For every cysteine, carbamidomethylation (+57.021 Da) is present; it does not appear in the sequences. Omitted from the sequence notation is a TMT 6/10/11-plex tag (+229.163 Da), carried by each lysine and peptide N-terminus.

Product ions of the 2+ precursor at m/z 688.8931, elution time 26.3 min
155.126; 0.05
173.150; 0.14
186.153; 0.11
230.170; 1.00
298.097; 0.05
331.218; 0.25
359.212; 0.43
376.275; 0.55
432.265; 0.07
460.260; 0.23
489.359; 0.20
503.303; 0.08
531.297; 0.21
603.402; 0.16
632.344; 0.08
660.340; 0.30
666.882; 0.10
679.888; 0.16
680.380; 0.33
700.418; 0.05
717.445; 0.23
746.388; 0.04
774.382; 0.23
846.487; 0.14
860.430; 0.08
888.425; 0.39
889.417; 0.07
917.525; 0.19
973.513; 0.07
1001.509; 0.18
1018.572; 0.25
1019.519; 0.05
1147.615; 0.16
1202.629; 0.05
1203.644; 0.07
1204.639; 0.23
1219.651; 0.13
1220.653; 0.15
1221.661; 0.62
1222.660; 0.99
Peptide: ETAENNLK
Certainty: very high, 99%
Monoisotopic mass: 1375.7713 Da; Share of listed intensity explained: 67%; Bonds covered: 7 of 7; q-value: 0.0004; Neutral mass: 1375.772 Da
Peak labels: 230.170 whole tag, 331.218 a1, 359.212 b1, 376.275 y1, 432.265 a2, 460.260 b2, 489.359 y2, 503.303 a3, 531.297 b3, 603.402 y3, 632.344 a4, 660.340 b4, 679.888 parent-H2O^2, 680.380 parent-NH3^2, 700.418 y4-NH3, 717.445 y4, 746.388 a5, 774.382 b5, 846.487 y5, 860.430 a6, 888.425 b6, 917.525 y6, 973.513 a7, 1001.509 b7, 1018.572 y7

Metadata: The sample was sourced from Rattus norvegicus. enzyme=trypsin. The spectra come from Q Exactive, and fragmentation was by HCD.